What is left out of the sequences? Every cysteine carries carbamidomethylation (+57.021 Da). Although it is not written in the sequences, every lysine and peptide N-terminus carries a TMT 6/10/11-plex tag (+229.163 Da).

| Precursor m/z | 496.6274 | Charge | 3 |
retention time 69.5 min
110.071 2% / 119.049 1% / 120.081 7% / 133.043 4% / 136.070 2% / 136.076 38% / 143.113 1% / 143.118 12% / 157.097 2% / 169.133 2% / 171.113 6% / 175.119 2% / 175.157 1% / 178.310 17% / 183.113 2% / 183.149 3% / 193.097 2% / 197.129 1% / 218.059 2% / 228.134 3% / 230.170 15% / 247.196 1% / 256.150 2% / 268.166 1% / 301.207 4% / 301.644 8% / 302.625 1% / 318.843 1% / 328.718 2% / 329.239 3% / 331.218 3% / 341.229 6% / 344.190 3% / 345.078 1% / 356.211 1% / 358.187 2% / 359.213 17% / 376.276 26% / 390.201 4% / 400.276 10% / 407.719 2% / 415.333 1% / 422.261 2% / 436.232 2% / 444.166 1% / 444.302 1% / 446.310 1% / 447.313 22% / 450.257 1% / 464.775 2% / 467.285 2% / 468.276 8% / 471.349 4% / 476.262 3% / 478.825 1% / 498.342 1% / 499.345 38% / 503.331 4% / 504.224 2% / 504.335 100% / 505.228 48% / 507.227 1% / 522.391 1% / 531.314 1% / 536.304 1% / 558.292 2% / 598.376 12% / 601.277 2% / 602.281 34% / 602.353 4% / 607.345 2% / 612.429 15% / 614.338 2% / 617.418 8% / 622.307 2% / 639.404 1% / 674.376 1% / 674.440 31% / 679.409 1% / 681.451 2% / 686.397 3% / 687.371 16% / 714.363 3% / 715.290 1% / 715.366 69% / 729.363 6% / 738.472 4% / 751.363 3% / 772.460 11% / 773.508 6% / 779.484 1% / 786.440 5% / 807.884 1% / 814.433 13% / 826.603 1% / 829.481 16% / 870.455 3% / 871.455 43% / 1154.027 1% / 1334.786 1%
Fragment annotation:
376.276 y1
447.313 y2
504.335 y3
617.418 y4
674.440 y5
773.508 y6
390.201 b1
505.228 b2
602.281 b3
715.366 b4
814.433 b5
871.455 b6
687.371 a4
786.440 a5
143.118 internal GL-CO
157.097 internal VG
171.113 internal GL
228.134 internal GLG
133.043 imm(C(cam))
230.170 whole tag
ID: CDPLVGLGAK [secure, 99%]
Formula: C60[13C]8H116N14[15N]2O18S; Monoisotopic mass: 1486.8583 Da; Explained intensity: 58%; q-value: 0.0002; Residues the ladder does not order: none
Probably mixed in: MVAAAQPIPGFR/3 at m/z 496.29, with y1 175.119, y4 476.262, b3 531.314, b4 602.353, y6 686.397

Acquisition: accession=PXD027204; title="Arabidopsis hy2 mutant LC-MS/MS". Organism(s): Arabidopsis thaliana. Experimental condition: strain: Col-4; material: seedlings; genotype: wild type; medium: half-strength Murashige and Skoog, 1% sucrose, agar; fraction: 5. enzyme=trypsin. Mass spectrometer Orbitrap Fusion Lumos, fragmentation HCD.